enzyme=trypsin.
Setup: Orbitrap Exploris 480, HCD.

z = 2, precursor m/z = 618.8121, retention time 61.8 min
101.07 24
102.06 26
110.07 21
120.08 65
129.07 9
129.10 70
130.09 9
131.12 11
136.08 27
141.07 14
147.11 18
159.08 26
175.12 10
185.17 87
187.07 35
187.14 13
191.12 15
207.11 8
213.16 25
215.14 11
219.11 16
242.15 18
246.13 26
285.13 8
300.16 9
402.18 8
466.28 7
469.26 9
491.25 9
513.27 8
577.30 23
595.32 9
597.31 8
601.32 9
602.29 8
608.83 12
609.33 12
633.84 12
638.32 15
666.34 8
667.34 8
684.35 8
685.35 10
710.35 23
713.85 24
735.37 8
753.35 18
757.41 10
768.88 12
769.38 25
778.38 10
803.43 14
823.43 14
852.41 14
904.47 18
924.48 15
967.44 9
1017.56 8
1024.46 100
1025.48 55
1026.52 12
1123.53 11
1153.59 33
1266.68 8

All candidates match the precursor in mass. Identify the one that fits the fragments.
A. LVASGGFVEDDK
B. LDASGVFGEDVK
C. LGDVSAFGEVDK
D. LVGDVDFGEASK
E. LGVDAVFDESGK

Option: D; peptide: LVGDVDFGEASK.

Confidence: 0.99
Matched peaks:
- 102.06: imm. E
- 120.08: imm. F
- 129.10: y1-H2O
- 130.09: y1-NH3
- 147.11: y1
- 185.17: a2
- 213.16: b2
- 491.25: y5
- 638.32: y6
- 753.35: y7
- 852.41: y8
- 967.44: y9
- 1024.46: y10
- 1123.53: y11